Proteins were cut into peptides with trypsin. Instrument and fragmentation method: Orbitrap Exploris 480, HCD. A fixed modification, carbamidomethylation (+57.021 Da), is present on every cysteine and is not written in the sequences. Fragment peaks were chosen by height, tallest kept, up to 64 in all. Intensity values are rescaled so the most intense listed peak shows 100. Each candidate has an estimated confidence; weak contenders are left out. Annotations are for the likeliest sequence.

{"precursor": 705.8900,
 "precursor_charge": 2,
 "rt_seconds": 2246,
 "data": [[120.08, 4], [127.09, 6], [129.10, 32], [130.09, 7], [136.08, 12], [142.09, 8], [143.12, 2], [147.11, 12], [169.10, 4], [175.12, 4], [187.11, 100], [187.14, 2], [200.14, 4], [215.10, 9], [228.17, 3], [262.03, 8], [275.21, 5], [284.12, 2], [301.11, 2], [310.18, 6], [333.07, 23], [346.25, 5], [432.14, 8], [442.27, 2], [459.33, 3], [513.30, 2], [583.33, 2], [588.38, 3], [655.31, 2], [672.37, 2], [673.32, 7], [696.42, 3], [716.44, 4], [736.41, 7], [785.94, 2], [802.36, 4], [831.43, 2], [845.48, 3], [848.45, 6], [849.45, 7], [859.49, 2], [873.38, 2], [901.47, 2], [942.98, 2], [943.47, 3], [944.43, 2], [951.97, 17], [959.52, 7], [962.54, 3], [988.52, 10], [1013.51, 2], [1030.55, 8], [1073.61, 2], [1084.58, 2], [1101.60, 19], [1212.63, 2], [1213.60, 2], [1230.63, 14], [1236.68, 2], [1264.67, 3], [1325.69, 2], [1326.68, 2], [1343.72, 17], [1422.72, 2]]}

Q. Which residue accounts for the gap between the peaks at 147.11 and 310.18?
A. Difference 163.07, in line with tyrosine (Y) (residue mass 163.06).

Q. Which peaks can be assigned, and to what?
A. 129.10 y1-H2O | 1101.60 b9 | 136.08 imm. Y | 147.11 y1 | 988.52 b8 | 130.09 y1-NH3 | 310.18 y2 | 1264.67 b10 | 696.42 b6 | 1236.68 a10 | 1073.61 a9 | 859.49 b7 | 583.33 b5 | 1084.58 y8

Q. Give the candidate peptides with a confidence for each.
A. RIGQQIYELYK
Probability correct: 99%

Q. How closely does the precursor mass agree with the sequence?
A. Theoretical m/z = 705.8906, thus error = -0.9 ppm.

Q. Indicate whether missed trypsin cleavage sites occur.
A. Missed after R1; count 1.

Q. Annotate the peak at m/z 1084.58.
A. It is y8 at m/z 1084.58: the last 8 residues (QQIYELYK), charge 1+.

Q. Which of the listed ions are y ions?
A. y1, y2 and y8.